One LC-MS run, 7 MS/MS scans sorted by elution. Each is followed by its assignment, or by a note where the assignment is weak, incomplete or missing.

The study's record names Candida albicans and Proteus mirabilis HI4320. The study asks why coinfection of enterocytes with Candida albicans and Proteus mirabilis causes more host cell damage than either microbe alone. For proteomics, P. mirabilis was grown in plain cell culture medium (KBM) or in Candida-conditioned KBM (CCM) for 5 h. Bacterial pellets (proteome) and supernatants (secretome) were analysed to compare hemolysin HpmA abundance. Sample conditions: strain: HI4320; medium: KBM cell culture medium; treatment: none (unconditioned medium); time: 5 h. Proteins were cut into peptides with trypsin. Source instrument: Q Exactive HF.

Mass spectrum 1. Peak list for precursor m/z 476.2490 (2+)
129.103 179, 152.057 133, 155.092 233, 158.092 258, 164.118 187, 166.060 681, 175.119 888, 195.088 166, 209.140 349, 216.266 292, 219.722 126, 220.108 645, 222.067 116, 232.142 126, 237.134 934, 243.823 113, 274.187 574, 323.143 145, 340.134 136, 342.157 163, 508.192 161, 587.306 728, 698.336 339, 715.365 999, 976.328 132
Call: VHQGHFAR
Estimated confidence: good
Molecular formula: C42H62N16O10
Precursor error: -0.0 ppm
Matched intensity: 55%
Source protein: Ribosomal RNA small subunit methyltransferase A (rsmA, B4F2I2)
Peak labels: y_6 (715.365), b_2 (237.134), y_1 (175.119), y_5 (587.306), a_2 (209.140), y_6-17 (698.336), y_1-17 (158.092), int(GH) (195.088), int(GHF) (342.157)

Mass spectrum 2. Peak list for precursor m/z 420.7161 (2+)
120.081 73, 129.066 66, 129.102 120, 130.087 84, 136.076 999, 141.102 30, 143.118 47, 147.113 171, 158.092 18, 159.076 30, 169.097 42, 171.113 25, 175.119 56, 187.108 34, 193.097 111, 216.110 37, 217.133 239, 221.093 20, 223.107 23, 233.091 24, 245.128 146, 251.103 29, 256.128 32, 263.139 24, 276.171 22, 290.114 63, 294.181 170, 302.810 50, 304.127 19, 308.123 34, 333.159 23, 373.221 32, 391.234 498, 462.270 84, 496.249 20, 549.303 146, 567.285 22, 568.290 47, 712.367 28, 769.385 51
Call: AGYSAPFK
Estimated confidence: firm
Molecular formula: C40H57N9O11
Precursor error: -0.1 ppm
Matched intensity: 89%
Source protein: ADP-L-glycero-D-manno-heptose-6-epimerase (hldD, B4F132)
Peak labels: imm. Y (136.076), y_3 (391.234), int(PF-28) (217.133), y_1 (147.113), y_2 (294.181), int(PF) (245.128), y_5 (549.303), y_1-18 (129.102), int(GY-28) (193.097), y_4 (462.270), y_1-17 (130.087), imm. F (120.081), b_2 (129.066), int(GYS-18) (290.114), y_7 (769.385), int(AP) (169.097), int(GYS) (308.123), y_3-18 (373.221), int(SAP) (256.128), int(SA) (159.076), int(AP-28) (141.102), int(YS) (251.103), y_6 (712.367), int(YS-18) (233.091), int(YS-28) (223.107), y_2-18 (276.171), int(GY) (221.093)

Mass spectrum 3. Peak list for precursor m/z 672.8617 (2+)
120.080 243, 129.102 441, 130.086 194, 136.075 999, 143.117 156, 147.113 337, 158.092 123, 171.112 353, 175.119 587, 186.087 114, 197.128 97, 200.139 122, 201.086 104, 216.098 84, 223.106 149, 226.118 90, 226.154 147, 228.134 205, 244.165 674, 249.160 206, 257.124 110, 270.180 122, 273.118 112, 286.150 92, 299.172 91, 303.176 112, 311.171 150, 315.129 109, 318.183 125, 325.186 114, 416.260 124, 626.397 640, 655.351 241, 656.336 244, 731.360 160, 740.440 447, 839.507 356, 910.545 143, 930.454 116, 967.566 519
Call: LYGSHSTIELPK
Estimated confidence: tentative
Peak labels: imm. Y (136.075), y_2 (244.165), y_1-18 (129.102), y_1 (147.113), a_2 (249.160), y_1-17 (130.086), y_2-18 (226.154)

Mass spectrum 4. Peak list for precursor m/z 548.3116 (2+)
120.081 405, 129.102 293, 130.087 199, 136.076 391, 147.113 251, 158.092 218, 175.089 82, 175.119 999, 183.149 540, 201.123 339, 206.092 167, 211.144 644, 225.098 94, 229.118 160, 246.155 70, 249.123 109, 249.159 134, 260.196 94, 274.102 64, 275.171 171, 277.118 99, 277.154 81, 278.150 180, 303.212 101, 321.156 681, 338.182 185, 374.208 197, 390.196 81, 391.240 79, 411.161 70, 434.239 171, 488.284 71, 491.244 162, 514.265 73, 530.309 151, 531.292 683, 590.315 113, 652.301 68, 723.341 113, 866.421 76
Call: HSADIQALLK
Estimated confidence: good
Molecular formula: C48H82N14O15
Precursor error: +0.2 ppm
Matched intensity: 13%
Source protein: Alkyl hydroperoxide reductase subunit F (ahpF, B4ETU4)
Peak labels: y_1-18 (129.102), y_1 (147.113), y_1-17 (130.087), b_7 (723.341), b_2 (225.098), y_2 (260.196), b_4 (411.161), b_6 (652.301)
Apparently also in the isolation window: VEFEVTDGAK, 2+, precursor 547.77. Ions: b_2 (229.118), y_3 (275.171), y_4 (390.196), y_5 (491.244), y_6 (590.315), y_8 (866.421)

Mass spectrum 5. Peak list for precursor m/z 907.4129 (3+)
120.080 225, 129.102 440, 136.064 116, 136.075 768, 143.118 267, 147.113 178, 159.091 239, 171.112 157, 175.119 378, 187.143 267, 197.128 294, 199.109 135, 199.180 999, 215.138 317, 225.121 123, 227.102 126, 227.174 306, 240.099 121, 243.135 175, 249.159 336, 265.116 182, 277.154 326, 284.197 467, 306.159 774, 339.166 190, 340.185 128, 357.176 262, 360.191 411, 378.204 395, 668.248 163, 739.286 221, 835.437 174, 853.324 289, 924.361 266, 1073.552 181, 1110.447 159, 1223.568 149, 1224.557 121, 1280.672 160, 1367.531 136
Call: LIGIEQTC[+57.0215]SHTLEQWANAC[+57.0215]SDMR
Estimated confidence: good
Molecular formula: C112H178N34O39S3
Precursor error: +0.6 ppm
Matched intensity: 55%
Source protein: Right origin-binding protein (rob, B4EY53)
Peak labels: a_2 (199.180), y_2 (306.159), b_3 (284.197), y_1 (175.119), int(TL) (215.138), b_2 (227.174), int(TL-18) (197.128), y_7 (853.324), int(IG-28) (143.118), int(TL-28) (187.143), y_8 (924.361), imm. W (159.091), y_6 (739.286), int(IE) (243.135), y_5 (668.248), y_9 (1110.447), int(IG) (171.112), b_11-17 (1223.568), y_11 (1367.531), int(IE-18) (225.121)

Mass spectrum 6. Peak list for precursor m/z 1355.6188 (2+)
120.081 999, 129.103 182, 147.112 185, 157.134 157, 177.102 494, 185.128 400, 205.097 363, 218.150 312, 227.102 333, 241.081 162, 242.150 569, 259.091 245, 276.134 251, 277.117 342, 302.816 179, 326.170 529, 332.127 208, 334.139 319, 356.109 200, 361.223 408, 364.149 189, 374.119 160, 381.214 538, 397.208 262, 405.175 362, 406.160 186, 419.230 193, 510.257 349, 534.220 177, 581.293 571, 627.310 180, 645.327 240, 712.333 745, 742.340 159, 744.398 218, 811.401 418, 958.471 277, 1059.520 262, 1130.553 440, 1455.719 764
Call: IAGFEEDSGSFDPEVATFVMAEYAK
Estimated confidence: firm
Molecular formula: C122H176N26O42S
Precursor error: +2.7 ppm
Matched intensity: 90%
Source protein: Exported amino acid deaminase (PMI2149, B4F1F9)
Peak labels: imm. F (120.081), y_13 (1455.719), y_6 (712.333), y_5 (581.293), b_3 (242.150), y_3 (381.214), int(PEV) (326.170), int(GF-28) (177.102), y_10 (1130.553), y_7 (811.401), b_2 (185.128), int(GF) (205.097), int(AGFE) (405.175), y_4 (510.257), int(FE) (277.117), int(PE) (227.102), int(GFE) (334.139), y_2 (218.150), y_8 (958.471), y_9 (1059.520), int(PEVA) (397.208), int(AGF) (276.134), int(EE) (259.091), int(PEVATF) (645.327), int(MAE) (332.127), int(EED-18) (356.109), int(VATF) (419.230), int(AEY) (364.149), int(FEE) (406.160), y_1 (147.112), y_1-18 (129.103), int(EE-18) (241.081), int(EED) (374.119), a_2 (157.134)

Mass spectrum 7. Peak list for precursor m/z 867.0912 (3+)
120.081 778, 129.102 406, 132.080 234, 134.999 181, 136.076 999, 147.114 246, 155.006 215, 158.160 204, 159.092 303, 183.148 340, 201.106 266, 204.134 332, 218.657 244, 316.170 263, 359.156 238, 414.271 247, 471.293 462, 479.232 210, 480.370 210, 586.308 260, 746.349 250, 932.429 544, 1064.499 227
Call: LAMYIQGVDSVYDLVWC[+57.0215]DGPLGK
Estimated confidence: good
Molecular formula: C118H179N27O35S2
Precursor error: +0.7 ppm
Matched intensity: 59%
Source protein: Glycine--tRNA ligase alpha subunit (glyQ, B4EZ94)
Peak labels: imm. Y (136.076), y_8 (932.429), y_5 (471.293), y_1-18 (129.102), y_2 (204.134), imm. W (159.092), b_3 (316.170), y_7 (746.349), y_4 (414.271), y_1 (147.114), int(GVDS) (359.156), b_4 (479.232)